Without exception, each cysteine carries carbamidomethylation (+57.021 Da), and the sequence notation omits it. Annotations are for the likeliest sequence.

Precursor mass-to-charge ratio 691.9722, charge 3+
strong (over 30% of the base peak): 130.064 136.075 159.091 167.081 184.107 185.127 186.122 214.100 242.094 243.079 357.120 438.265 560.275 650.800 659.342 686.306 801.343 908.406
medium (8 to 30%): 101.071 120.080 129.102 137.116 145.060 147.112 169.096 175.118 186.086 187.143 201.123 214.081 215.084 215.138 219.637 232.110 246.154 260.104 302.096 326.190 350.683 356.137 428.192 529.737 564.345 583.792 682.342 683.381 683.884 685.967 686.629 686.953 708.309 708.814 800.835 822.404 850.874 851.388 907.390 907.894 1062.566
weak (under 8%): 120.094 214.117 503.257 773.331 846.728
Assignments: y1 = 185.13; y3 = 438.27; y3++ = 219.64; y5++ = 350.68; y8++ = 529.74; y10++ = 650.80; y11++ = 708.31; y13++ = 801.34; y14++ = 850.87; y15++ = 907.89; b2 = 260.10; y5-H2O = 682.34; b2-H2O = 242.09; b2-NH3 = 243.08; b3-H2O = 356.14; b3-NH3 = 357.12; a1 = 101.07; a2 = 232.11; precursor-H2O+++ = 685.97; int NV-CO = 186.12; int NV = 214.12; int GED = 302.10; immonium F = 120.08; precursor-H2O+++ iso1 = 686.31; y11++ iso1 = 708.81
Peptide: QMNVGEDLENEDFDSR[Label:13C(6)15N(4)]R[Label:13C(6)15N(4)]
Chance of being right: 99%
Formula: C70[13C]12H128N18[15N]8O34S
Calculated monoisotopic mass: 2072.8972 Da
Mass error: -1.2 ppm
Protein match: TATA box-binding protein-associated factor RNA polymerase I subunit D (TAF1D, Q9H5J8)
Order not fixed by the main ion series: Q1-M2, G5-E6, L8-E9, N10-D12, F13-D14, S15-R16

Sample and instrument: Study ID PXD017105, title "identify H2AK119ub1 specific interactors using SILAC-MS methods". This sample is of Homo sapiens origin. The sample: strain: HEK293T; material: nuclear extract pull-down; extract: mononucleosome pull-down, in-gel digest; bait: H2AK119ub1 mononucleosome and unmodified H2A mononucleosome mixed. The sample was digested using trypsin. Instrument: Q Exactive, HCD.